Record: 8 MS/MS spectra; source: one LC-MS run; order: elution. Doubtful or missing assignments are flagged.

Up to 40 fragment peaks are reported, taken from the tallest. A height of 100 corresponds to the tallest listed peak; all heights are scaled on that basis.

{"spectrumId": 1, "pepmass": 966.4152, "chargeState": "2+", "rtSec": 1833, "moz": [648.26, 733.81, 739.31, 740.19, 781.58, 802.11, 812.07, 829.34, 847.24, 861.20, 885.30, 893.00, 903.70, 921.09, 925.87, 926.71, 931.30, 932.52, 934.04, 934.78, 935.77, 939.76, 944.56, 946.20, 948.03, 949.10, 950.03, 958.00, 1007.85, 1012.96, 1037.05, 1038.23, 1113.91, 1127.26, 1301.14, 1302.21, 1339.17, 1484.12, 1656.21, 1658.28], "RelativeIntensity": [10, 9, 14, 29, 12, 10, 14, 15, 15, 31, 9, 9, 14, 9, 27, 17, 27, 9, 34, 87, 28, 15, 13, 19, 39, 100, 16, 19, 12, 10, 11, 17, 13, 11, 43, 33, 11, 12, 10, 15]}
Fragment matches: 648.26 y6, 948.03 y8, 861.20 y15²⁺, 931.30 y8-NH3
Suggested sequence: [Gln->pyro-Glu]-QVPEQNGM[Oxidation]THYEAGDTR [0.90]
PTMs: cyclisation to pyroglutamate on the N-terminus and oxidation on M8; Bonds covered: 3 of 16; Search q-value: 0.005

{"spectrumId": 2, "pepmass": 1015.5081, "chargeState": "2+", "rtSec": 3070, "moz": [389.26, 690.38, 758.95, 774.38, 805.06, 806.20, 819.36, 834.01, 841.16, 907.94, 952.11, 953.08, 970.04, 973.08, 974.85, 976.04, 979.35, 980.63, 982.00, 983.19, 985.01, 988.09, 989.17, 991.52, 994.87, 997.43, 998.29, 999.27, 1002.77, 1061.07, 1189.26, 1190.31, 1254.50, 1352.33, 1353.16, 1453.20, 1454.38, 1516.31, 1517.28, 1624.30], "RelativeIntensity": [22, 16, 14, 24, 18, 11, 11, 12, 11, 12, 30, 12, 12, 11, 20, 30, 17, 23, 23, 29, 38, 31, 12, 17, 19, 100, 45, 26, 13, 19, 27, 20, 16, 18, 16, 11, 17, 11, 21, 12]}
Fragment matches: 1061.07 y9, 1189.26 y10, 1352.33 y11, 907.94 y15²⁺, 841.16 b7, 952.11 b8-NH3, 953.08 b8-NH3 13C, 1190.31 y10 13C, 1353.16 y11 13C
Suggested sequence: SQIFTTYQDQQTTVEIK [0.90]
PTMs: none; Bonds covered: 4 of 16; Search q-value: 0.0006

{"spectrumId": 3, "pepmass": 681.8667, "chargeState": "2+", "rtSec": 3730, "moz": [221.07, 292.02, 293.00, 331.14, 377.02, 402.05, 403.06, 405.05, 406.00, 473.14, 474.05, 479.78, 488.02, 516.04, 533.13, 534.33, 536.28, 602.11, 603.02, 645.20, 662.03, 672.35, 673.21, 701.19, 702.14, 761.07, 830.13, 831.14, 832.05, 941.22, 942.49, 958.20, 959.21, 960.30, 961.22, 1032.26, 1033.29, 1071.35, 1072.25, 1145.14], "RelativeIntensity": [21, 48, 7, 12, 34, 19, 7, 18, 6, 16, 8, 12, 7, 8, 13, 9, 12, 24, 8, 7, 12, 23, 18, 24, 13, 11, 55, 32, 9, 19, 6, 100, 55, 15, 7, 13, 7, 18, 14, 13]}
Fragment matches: 331.14 y3, 402.05 y4, 473.14 y5, 602.11 y6, 701.19 y7, 830.13 y8, 958.20 y9, 479.78 y9²⁺, 1071.35 y10, 536.28 y10²⁺, 221.07 b2, 292.02 b3, 405.05 b4, 533.13 b5, 662.03 b6, 761.07 b7, 1032.26 b10, 1145.14 b11, 941.22 y9-NH3, 516.04 b5-NH3, 645.20 b6-NH3, 377.02 a4, 406.00 b4 13C, 603.02 y6 13C, 702.14 y7 13C, 831.14 y8 13C, 959.21 y9 13C, 1033.29 b10 13C, 1072.25 y10 13C
Suggested sequence: YGAIQEVEAAIAK [0.99]
PTMs: none; Bonds covered: 10 of 12; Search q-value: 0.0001

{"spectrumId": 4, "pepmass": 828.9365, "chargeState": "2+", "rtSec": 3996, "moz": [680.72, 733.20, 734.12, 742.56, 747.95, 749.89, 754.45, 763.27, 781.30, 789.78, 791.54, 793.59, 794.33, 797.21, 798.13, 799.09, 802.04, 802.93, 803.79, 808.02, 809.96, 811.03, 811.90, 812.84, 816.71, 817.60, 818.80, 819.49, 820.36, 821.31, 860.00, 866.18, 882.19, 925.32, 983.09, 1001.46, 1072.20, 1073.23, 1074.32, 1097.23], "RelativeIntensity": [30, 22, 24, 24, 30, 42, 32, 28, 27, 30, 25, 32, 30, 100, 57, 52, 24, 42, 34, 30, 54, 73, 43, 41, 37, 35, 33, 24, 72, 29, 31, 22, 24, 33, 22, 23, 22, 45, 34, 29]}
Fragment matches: 797.21 y7, 925.32 y8, 1072.20 y9, 749.89 y13²⁺, 798.13 y7 13C
Suggested sequence: SAALEIFKPFDGSFK [0.90]
PTMs: none; Bonds covered: 4 of 14; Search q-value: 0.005

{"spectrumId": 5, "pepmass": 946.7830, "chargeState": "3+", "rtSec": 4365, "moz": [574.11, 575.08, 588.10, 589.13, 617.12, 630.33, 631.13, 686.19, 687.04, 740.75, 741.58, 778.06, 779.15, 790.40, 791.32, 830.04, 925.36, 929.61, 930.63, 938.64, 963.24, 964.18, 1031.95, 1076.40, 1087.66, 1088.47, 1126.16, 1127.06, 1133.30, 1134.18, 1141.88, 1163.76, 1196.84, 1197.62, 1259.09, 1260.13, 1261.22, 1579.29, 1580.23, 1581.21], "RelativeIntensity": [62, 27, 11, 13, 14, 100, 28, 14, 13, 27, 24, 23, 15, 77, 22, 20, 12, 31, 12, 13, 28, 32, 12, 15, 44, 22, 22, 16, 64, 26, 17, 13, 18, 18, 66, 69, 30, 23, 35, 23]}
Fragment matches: 574.11 y5, 1259.09 y12, 630.33 y12²⁺, 938.64 y18²⁺, 778.06 b6, 963.24 b8, 740.75 b13²⁺, 790.40 b14²⁺, 1076.40 b20²⁺, 1133.30 b21²⁺, 575.08 y5 13C
Suggested sequence: LFPC[Carbamidomethyl]LFGQPSSM[Oxidation]VVPSDSEGLPSDQK [0.60] / something unlisted [0.40]

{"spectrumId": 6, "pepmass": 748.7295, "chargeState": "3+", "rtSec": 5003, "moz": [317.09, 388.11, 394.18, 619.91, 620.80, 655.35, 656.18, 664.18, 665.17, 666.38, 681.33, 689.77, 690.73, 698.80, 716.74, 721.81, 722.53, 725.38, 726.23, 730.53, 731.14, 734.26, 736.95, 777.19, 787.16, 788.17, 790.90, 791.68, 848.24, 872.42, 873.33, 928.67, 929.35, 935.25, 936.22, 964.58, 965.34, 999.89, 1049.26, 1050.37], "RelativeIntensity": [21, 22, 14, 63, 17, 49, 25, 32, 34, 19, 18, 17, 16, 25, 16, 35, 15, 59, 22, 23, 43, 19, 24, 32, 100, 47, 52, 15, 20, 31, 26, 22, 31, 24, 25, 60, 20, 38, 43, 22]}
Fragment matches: 317.09 y3, 388.11 y4, 664.18 y6, 777.19 y7, 848.24 y8, 935.25 y9, 619.91 b12²⁺, 655.35 b13²⁺, 698.80 b14²⁺, 734.26 b15²⁺, 790.90 b16²⁺, 872.42 b17²⁺, 929.35 b18²⁺, 964.58 b19²⁺, 999.89 b20²⁺, 1049.26 b21²⁺, 689.77 b14-H2O²⁺, 725.38 b15-H2O²⁺
Suggested sequence: VPVTMFGGTANYASALYLAAVK [0.90]
PTMs: none; Bonds covered: 10 of 21; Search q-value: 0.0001

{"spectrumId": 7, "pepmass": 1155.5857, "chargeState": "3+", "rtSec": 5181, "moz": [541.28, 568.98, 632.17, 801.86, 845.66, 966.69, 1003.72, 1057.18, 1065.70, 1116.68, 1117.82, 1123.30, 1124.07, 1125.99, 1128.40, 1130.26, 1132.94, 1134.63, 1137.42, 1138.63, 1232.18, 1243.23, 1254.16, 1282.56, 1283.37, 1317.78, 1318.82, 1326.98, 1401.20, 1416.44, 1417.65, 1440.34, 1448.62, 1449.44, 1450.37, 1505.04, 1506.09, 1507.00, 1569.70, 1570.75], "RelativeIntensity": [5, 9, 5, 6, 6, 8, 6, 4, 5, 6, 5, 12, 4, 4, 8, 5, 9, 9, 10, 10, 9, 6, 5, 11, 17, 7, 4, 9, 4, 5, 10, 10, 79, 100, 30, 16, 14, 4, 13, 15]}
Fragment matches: 801.86 y14²⁺, 845.66 y15²⁺, 1283.37 y24²⁺, 1326.98 y25²⁺, 1448.62 y27²⁺, 1505.04 y28²⁺, 1569.70 y29²⁺, 1065.70 b22²⁺, 1243.23 b25²⁺, 1417.65 b28²⁺, 541.28 a6
Suggested sequence: GLGVELPFSGGGLTEM[Oxidation]VDSPVAQNLYVSSIFHK [0.90]
PTMs: oxidation on M16; Bonds covered: 10 of 32; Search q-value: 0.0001

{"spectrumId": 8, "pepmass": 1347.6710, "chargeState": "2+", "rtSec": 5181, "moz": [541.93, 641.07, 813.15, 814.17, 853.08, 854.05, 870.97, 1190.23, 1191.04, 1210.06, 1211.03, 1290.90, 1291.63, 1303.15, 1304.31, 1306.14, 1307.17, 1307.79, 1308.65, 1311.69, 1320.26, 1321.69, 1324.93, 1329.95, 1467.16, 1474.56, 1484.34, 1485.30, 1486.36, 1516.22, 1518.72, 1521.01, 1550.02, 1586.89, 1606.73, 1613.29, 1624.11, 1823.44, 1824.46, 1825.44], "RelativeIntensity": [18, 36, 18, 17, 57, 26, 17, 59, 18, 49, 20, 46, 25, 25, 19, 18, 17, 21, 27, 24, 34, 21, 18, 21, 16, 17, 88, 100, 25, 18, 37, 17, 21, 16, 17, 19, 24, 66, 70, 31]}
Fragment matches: 1190.23 y21²⁺, 1290.90 y23²⁺, 641.07 b6, 1307.79 b12
Suggested sequence: [Acetyl]-ASDPEVTEPLEPTVQNILDQESLK [0.90]
PTMs: acetylation on the N-terminus; Bonds covered: 4 of 23; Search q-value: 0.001

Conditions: Digestion was done with trypsin. Precursor fragmentation: CID. Expect fragment mass errors of up to 0.5 m/z.